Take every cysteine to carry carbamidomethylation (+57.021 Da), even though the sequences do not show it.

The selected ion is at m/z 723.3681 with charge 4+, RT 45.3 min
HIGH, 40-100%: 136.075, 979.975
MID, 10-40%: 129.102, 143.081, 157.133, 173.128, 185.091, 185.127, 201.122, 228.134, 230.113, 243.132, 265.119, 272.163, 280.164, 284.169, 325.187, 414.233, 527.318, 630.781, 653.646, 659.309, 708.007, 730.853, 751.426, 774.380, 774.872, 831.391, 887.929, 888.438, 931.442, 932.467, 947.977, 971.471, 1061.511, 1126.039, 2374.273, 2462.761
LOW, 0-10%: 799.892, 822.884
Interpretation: AASLALLEYPSLNSTTDEKM(ox)ENVIHK [very strong, 99%]
PTMs: oxidation on M20
Formula: C125H204N32O44S
Theoretical neutral mass: 2889.4430 Da
Mass error: +0.1 ppm
Matched intensity: 82%
Cleavages seen: 13 of 25
Species: Caenorhabditis elegans
Measured neutral mass: 2889.443 Da
Order not shown by the fragments: L4-A5, T15-I24, H25-K26
Assignments: 284.169 (y2+) | 730.853 (y12++) | 774.380 (y13++) | 831.391 (y14++) | 887.929 (y15++) | 931.442 (y16++) | 979.975 (y17++) | 653.646 (y17+++) | 1061.511 (y18++) | 708.007 (y18+++) | 1126.039 (y19++) | 143.081 (b2+) | 230.113 (b3+) | 414.233 (b5+) | 527.318 (b6+) | 129.102 (y1-H2O+) | 822.884 (y14-NH3++) | 947.977 (y17-CH4SO++) | 971.471 (y17-NH3++) | 325.187 (b4-H2O+) | 751.426 (b8-H2O+) | 157.133 (int. LA-CO) | 173.128 (int. SL-CO) | 185.091 (int. PS) | 185.127 (int. LA) | 201.122 (int. SL) | 228.134 (int. LN) | 243.132 (int. LE) | 136.075 (immonium Y) | 888.438 (y15++ isotope)

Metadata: Sample from Caenorhabditis elegans. Experimental condition: material: embryos; treatment: heat stress (26 °C); extract: GFP-Trap immunoprecipitation. Digested with trypsin. MS2 spectra: HCD, acquired on Orbitrap Exploris 480.